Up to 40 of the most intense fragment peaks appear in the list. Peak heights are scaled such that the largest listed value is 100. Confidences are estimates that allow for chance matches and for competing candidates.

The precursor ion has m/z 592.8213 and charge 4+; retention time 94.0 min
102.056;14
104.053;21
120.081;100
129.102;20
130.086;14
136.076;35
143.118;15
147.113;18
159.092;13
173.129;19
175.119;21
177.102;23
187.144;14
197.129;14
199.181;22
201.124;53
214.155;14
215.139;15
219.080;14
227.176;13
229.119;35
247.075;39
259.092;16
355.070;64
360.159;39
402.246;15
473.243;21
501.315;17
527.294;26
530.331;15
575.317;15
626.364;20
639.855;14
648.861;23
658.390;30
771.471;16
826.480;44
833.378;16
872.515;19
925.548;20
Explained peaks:
147.113,y1
527.294,y4
626.364,y5
826.480,y7
925.548,y8
648.861,y11²⁺
247.075,b2
360.159,b3
473.243,b4
129.102,y1-H2O
130.086,y1-NH3
639.855,y11-H2O²⁺
219.080,a2
102.056,E immonium
104.053,M immonium
Best hit: MDILLNGNTVEELVTVVHKDK selected as M+1
Estimated confidence: 90%
Formula: C103H175N27O34S
Monoisotopic mass: 2366.2515 Da
Bonds covered: 9 of 20
Protein: Translation factor GUF1, mitochondrial (GUF1, Q8N442)
Residues: 554-574
Precursor neutral mass: 2367.256 Da (M+1 peak)

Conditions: Taxonomy: Homo sapiens. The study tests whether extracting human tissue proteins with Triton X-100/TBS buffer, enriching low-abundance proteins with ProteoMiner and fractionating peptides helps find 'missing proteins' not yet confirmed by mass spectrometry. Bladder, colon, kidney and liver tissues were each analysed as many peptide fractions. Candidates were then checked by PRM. Conditions of this sample: material: kidney tissue; method: LC-MS/MS, Q Exactive HF. The proteins underwent trypsin digestion. The fragments were produced by HCD.